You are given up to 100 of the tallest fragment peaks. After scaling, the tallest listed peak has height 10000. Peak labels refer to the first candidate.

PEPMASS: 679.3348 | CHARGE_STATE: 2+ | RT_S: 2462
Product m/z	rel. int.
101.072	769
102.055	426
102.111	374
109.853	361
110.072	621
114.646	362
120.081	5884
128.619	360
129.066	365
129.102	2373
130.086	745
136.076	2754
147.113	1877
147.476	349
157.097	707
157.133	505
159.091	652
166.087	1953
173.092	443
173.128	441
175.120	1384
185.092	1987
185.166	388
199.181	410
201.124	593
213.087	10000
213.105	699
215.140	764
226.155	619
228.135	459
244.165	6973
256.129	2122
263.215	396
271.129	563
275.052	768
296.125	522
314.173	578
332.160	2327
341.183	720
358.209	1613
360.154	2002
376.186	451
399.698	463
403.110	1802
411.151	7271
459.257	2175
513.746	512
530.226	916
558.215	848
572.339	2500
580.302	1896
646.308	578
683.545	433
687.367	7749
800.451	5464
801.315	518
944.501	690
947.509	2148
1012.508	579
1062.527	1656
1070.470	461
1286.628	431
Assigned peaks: 147.113 [y1], 244.165 [y2], 358.209 [y3], 459.257 [y4], 572.339 [y5], 687.367 [y6], 800.451 [y7], 947.509 [y8], 580.302 [y10++], 296.125 [b3], 411.151 [b4], 558.215 [b5], 129.102 [y1-H2O], 130.086 [y1-NH3], 226.155 [y2-H2O], 341.183 [y3-NH3], 530.226 [a5], 157.097 [int. SP-CO], 185.092 [int. SP], 213.087 [int. PD], 215.140 [int. IT], 360.154 [int. PDF], 376.186 [int. DFL], 101.072 [imm(Q)], 120.081 [imm(F)]
Candidate: [Gln->pyro-Glu]-QSPDFLDITNPK
Confidence: 99%
Mods: cyclisation to pyroglutamate on the N-terminus
Calculated monoisotopic mass: 1356.6561 Da
Share of listed intensity explained: 71%
Bond coverage: 10 of 11
Protein: Ubiquitin recognition factor in ER-associated degradation protein 1 (UFD1, Q92890)
Species: Homo sapiens

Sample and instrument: Source species: Homo sapiens. Recorded for this sample: run type: fraction series; strain: Hep3B; material: cells; health: hepatocellular carcinoma; method: Q Exactive, data-dependent LC-MS/MS; fraction: fraction 4. The peptide ions were fragmented by HCD.